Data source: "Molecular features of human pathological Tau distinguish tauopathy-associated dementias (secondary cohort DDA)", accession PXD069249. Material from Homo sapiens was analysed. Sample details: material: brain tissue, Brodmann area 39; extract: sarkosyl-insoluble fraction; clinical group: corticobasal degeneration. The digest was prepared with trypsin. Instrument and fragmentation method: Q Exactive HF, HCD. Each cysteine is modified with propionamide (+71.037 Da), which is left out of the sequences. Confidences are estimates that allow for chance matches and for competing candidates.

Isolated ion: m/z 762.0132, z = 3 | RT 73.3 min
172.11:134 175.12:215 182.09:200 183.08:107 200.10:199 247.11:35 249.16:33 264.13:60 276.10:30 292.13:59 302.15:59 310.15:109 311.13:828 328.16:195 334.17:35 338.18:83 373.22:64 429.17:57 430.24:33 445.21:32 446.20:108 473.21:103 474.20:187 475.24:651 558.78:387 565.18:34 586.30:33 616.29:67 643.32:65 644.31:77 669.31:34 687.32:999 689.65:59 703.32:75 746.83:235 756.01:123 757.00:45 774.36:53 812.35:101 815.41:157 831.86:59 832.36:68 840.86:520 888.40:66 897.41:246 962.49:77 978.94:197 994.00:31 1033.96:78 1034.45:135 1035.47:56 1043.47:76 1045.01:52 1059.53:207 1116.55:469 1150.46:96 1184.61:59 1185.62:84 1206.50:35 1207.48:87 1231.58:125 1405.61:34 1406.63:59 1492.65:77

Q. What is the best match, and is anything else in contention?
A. QAQYLGMSCDGPFKPDHYR
Reliability: 99%
Other possibilities: none close

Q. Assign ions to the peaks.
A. 172.11 is a2; 175.12 is y1; 182.09 is b2-H2O; 183.08 is b2-NH3; 200.10 is b2; 264.13 is int. QY-CO; 276.10 is int. GMS; 292.13 is int. QY; 302.15 is int. LGM; 310.15 is b3-H2O; 311.13 is b3-NH3; 328.16 is b3; 334.17 is int. YLG; 338.18 is y2; 373.22 is int. PFK; 430.24 is int. GPFK; 473.21 is b4-H2O; 474.20 is b4-NH3; 475.24 is y3; 558.78 is y9^2; 586.30 is b5-H2O; 616.29 is y10^2; 643.32 is b6-H2O; 644.31 is b6-NH3; 669.31 is y5-H2O; 687.32 is y5; 703.32 is y11^2; 746.83 is y12^2; 756.01 is prec-H2O^3; 774.36 is b7-H2O; 812.35 is y13^2; 815.41 is y6; 831.86 is y14-H2O^2; 832.36 is y14-H2O^2 isotope; 840.86 is y14^2; 888.40 is y15-H2O^2; 897.41 is y15^2; 962.49 is y7; 978.94 is y16^2; 1033.96 is y17-H2O^2; 1034.45 is y17-NH3^2; 1059.53 is y8; 1116.55 is y9; 1150.46 is b10-H2O; 1207.48 is b11-H2O; 1231.58 is y10; 1405.61 is y11; 1406.63 is y11 isotope; 1492.65 is y12

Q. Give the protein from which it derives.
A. Adenosylhomocysteinase (AHCY, P23526), residues 413 to 431.

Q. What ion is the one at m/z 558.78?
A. The peak at m/z 558.78 comes from y9^2, that is, the last 9 residues (GPFKPDHYR), charge 2+.